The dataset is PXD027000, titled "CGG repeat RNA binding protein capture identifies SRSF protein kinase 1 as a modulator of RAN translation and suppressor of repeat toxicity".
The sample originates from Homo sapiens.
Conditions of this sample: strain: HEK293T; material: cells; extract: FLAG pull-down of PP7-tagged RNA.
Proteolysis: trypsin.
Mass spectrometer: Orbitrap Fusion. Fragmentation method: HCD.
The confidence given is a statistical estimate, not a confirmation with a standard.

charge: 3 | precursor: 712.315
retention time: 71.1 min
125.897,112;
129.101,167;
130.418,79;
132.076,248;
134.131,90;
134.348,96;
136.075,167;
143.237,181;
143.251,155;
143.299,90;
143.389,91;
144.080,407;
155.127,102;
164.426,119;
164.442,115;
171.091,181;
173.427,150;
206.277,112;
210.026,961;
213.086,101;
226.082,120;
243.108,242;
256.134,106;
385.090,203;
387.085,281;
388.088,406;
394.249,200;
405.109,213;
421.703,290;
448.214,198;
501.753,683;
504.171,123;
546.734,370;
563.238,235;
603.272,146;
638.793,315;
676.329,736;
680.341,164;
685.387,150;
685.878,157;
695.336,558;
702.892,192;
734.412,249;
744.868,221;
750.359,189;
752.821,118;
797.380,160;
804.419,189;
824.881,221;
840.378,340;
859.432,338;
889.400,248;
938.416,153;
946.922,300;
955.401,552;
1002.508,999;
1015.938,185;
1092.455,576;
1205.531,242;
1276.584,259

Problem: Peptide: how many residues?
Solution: Residue count: 18.

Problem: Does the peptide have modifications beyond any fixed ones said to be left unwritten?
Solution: Yes. To be listed: carbamidomethylation on C5, carbamidomethylation on C12 and a heavy SILAC label on R18.

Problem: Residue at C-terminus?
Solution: Arginine, i.e. R.

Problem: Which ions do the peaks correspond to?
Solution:
m/z 394.249: y3+ +VNR(+6)
m/z 680.341: y6+ +NGD
m/z 840.378: y7+ +C(cam)
m/z 955.401: y8+ +D
m/z 1092.455: y9+ +H
m/z 546.734: y9++
m/z 1205.531: y10+ +L
m/z 603.272: y10++
m/z 1276.584: y11+ +A
m/z 638.793: y11++
m/z 695.336: y12++ +I
m/z 744.868: y13++ +V
m/z 824.881: y14++ +C(cam)
m/z 889.400: y15++ +E
m/z 946.922: y16++ +D
m/z 243.108: b2+ +NQ
m/z 938.416: y16-NH3++
m/z 226.082: b2-NH3+
m/z 405.109: int(DEC(cam))

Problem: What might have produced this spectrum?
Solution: NQDEC(cam)VIALHDC(cam)NGDVNR(+6)
Certainty: 99%
Alternatives: nothing close

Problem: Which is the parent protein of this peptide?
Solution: Ubiquitin-associated protein 2-like (UBAP2L, Q14157), residues 64 to 81.

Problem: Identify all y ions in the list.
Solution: y3, y6, y7, y8, y9, y10, y11, y12, y13, y14, y15 and y16.

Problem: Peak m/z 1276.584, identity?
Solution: That's y11+ at m/z 1276.584, in other words the last 11 residues (ALHDCNGDVNR), charge 1+.

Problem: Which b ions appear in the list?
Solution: b2.